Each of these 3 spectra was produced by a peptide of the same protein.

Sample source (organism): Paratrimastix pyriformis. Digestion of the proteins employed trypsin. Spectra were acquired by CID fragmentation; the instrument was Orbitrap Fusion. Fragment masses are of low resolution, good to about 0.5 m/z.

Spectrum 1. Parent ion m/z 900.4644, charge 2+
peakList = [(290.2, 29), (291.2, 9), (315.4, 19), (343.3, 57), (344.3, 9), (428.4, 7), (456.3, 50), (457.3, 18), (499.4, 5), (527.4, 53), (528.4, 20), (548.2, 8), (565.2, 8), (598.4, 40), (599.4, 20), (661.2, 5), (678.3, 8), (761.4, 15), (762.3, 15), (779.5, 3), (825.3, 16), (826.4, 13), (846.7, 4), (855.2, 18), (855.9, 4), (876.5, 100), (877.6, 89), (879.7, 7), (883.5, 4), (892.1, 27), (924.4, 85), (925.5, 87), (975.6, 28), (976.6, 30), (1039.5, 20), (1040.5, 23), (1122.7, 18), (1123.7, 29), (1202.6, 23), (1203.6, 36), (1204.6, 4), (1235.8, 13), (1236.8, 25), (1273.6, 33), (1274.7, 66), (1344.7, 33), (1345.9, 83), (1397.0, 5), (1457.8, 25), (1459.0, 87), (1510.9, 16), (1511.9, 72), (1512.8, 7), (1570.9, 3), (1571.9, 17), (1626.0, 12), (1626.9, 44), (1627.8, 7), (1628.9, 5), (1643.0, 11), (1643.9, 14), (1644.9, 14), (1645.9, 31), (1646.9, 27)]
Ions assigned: b6 = 876.5; y7 = 924.4; b1 = 343.3; b3 = 527.4; b2 = 456.3; b4 = 598.4; y10 = 1273.6; y11 = 1344.7; y2 = 290.2; b7 = 975.6; y12 = 1457.8; y9 = 1202.6; b4 M+1 = 599.4; b3 M+1 = 528.4; y8 = 1039.5; a1 = 315.4; b8 = 1122.7; b2 M+1 = 457.3; y6 = 825.3; b11 = 1510.9; b5 = 761.4; b9 = 1235.8; y4-NH3 = 548.2; y4 = 565.2; y5 = 678.3; a2 = 428.4; y5-NH3 = 661.2; a3 = 499.4
Peptide call: [+229.1629]-LLAAYDVFLC[+57.0215]DDR, high

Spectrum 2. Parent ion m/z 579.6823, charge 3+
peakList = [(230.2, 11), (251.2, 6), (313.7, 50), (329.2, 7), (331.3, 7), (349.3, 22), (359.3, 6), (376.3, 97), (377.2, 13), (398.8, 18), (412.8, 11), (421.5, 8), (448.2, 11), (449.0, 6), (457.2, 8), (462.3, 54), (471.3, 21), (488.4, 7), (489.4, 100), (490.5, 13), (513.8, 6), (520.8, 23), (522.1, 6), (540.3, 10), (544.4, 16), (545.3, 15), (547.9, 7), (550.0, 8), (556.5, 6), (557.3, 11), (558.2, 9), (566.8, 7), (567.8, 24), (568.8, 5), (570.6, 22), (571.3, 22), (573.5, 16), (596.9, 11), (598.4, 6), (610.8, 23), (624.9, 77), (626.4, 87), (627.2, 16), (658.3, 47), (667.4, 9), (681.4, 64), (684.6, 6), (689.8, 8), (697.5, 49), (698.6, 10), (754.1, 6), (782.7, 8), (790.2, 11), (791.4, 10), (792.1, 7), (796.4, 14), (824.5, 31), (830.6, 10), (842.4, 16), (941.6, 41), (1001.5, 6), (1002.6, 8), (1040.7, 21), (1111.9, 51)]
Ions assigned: y2 = 489.4; y1 = 376.3; y3 = 626.4; b10^2 = 624.9; b11^2 = 681.4; b7-H2O^2 = 462.3; y3^2 = 313.7; y4 = 697.5; b4 = 658.3; b7 = 941.6; b6-H2O = 824.5; b8^2 = 520.8; y4^2 = 349.3; b7^2 or y2-H2O = 471.3; b8 = 1040.7; y5^2 = 398.8; b6 = 842.4; y3 M+1 = 627.2; y5 = 796.4; y1 M+1 = 377.2; y2 M+1 = 490.5; y9^2 = 596.9; y6^2 = 448.2; b6-H2O^2 = 412.8; y4 M+1 = 698.6; y8^2 = 540.3; a1 = 331.3; b9^2 = 556.5
Peptide call: [+229.1629]-EGELPSVVAHLK[+229.1629], high

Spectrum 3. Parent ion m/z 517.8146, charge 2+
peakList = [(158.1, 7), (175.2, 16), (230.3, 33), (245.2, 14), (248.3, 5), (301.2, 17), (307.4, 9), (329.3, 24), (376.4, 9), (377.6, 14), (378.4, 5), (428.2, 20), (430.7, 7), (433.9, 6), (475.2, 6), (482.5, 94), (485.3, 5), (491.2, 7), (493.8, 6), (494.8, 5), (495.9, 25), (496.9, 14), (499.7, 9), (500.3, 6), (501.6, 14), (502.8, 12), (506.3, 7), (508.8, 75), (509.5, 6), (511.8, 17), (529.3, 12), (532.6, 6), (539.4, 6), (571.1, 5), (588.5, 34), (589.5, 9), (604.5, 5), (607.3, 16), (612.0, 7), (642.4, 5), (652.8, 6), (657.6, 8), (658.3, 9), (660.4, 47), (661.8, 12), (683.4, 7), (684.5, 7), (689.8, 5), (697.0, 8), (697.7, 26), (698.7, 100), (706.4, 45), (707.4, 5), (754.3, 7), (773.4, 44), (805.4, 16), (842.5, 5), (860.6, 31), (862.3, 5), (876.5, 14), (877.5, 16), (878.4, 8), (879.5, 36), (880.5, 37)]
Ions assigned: p-H2O^2 = 508.8; b4 = 660.4; y6 = 706.4; b5 = 773.4; b6 = 860.6; b1 = 329.3; b2 = 428.2; a1 = 301.2; y5 = 607.3; y1 = 175.2; b3 = 529.3; y4 = 506.3; y1-NH3 = 158.1; y6 M+1 = 707.4; b4-H2O = 642.4; b6-H2O = 842.5
Peptide call: [+229.1629]-VVTMLSR, high

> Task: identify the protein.
Ribosomal protein L1 (PAPYR_10299, A0ABQ8UA40).

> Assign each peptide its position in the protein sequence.
LLAAYDVFLCDDR (109-121), VVTMLSR (122-128), EGELPSVVAHLK (167-178).

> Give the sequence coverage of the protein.
The covered part amounts to 32 of 531 residues (6%).